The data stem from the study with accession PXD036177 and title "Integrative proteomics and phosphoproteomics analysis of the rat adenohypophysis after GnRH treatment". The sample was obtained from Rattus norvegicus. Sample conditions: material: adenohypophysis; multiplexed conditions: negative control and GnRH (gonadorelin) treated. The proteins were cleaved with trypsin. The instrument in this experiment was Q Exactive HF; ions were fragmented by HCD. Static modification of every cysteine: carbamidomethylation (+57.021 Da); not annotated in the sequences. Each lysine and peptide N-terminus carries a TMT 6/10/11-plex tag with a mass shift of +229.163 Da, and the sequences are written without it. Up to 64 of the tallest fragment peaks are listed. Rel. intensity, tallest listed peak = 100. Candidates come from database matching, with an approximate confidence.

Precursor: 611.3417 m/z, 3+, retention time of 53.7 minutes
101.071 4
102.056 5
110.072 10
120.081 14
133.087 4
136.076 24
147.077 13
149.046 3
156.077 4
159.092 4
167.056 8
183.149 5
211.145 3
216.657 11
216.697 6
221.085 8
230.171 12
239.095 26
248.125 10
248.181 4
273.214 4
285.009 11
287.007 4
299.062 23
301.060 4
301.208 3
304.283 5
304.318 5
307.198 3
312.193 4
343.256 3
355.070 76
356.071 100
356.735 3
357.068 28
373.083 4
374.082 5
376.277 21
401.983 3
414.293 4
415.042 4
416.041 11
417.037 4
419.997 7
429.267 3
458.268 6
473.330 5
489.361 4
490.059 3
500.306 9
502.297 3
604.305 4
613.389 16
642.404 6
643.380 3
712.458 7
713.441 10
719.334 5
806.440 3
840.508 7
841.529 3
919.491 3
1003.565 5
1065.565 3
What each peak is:
101.071,immonium Q
102.056,immonium E
136.076,immonium Y
147.077,y1
230.171,tag ion
248.125,y2
273.214,a1
301.208,b1
429.267,b2
458.268,y4
500.306,b3
613.389,b4
712.458,b5
840.508,b6
ID: AQALVQYLEEPLTQ
Confidence in the match: 0.95
Modified residues: only the fixed ones | Monoisotopic mass: 1830.9930 Da | Precursor mass error: +5.6 ppm | Matched intensity: 20% | Bonds covered: 9 of 13 | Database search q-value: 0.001 | Species: Rattus norvegicus | Measured neutral mass: 1831.003 Da | Residues whose order the peaks leave open: Y7-E10, P11-L12